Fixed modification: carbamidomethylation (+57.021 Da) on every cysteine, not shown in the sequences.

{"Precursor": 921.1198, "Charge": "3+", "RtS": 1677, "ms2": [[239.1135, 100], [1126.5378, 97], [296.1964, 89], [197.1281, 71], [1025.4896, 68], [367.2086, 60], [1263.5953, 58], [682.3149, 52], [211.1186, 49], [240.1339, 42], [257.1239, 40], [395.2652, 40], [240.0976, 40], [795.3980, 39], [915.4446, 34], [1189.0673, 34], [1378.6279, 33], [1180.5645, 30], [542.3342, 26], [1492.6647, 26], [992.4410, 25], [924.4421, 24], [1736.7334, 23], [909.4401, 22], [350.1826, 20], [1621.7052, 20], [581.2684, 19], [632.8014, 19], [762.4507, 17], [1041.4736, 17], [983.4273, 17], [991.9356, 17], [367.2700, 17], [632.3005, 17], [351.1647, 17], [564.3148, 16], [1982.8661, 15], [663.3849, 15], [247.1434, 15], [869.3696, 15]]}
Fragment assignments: 239.11 b2-18, 1126.54 y9, 296.20 internal PVV, 197.13 internal PV, 1025.49 y8, 367.21 b3-18, 1263.60 y10, 682.31 y5, 257.12 b2, 395.27 internal PVVV, 240.10 b2-17, 795.40 y6, 915.44 precursor-17(3+), 1189.07 y20(2+), 1378.63 y11, 1180.56 y20-17(2+), 542.33 internal PVVVF, 1492.66 y12, 992.44 y16(2+) M+1, 924.44 y7, 1736.73 y14, 1621.71 y13, 581.27 y4, 632.80 y10(2+) M+1, 762.45 b7-17, 1041.47 y17(2+), 983.43 y16-17(2+), 991.94 y16(2+), 632.30 y10(2+), 564.31 b5-17, 1982.87 y16, 663.38 b6-17, 247.14 internal VF
Proposed peptides:
1. QQKPVVVFVDENN[Deamidated]HTTEITNYER: 0.85
2. QQKPVVVFVDEN[Deamidated]NHTTEITNYER: 0.10
Precursor error: +0.8 ppm; Bond coverage: 15 of 22; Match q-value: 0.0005; Measured neutral mass: 2760.338 Da

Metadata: Taxon: Roseburia intestinalis L1-82. Sample details: strain: L1-82; genome: PRJNA30005; medium: YCFA with 0.5% glucose; time: mid-exponential phase. Enzyme: trypsin. Run on Q Exactive, fragmented with HCD.